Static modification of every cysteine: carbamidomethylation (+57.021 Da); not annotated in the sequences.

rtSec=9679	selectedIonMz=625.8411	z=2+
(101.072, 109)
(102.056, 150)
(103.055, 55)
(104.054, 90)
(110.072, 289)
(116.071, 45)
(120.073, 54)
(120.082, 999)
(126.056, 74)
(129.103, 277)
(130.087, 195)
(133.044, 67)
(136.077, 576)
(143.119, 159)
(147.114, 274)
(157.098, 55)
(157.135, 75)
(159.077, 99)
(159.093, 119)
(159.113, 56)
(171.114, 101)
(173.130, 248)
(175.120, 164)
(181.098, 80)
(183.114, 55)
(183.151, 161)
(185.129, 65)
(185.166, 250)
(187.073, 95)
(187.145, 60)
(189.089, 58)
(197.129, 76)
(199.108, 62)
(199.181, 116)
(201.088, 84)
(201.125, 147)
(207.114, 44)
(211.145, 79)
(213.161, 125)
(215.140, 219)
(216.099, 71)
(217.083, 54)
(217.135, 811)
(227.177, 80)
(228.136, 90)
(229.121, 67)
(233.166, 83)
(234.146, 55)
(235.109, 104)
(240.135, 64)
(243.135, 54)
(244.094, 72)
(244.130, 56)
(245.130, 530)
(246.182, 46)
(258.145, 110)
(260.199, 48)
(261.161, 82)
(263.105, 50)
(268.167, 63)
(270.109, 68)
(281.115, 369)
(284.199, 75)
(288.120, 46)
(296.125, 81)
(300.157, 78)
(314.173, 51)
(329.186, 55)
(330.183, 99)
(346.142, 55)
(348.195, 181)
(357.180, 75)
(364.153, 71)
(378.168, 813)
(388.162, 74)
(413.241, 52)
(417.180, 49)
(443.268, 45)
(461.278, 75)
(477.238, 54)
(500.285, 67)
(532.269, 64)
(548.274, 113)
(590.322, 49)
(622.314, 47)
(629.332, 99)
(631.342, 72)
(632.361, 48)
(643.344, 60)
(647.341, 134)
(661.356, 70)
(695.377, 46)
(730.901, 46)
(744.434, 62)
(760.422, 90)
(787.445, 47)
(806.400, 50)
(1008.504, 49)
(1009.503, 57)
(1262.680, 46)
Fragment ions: 281.12 y2+ +FD, 378.17 y3+ +P, 213.16 b2+ +IV, 284.20 b3+ +A, 413.24 b4+ +E, 647.34 b6+ +SF, 760.42 b7+ +L, 263.11 y2-H2O+, 629.33 b6-H2O+, 185.17 a2+, 270.11 AES-H2O internal, 288.12 AES internal, 300.16 VAE internal, 330.18 SFL-H2O internal, 346.14 ESF-H2O internal, 348.20 SFL internal, 364.15 ESF internal, 461.28 SFLI internal, 477.24 ESFL internal, 102.06 imm E, 120.08 imm F
Top candidate: IVAESFLIPFD, secure
Chemical formula: C61H91N11O17
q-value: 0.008
Residues the ladder does not order: I1-V2, S5-F6, F10-D11

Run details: The sample was sourced from Candida albicans. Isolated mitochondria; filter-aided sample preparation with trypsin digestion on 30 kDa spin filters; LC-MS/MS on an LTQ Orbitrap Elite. Experimental condition: material: isolated mitochondria; extract: FASP trypsin digest. Proteolysis was carried out with trypsin. Setup: LTQ Orbitrap Elite, HCD.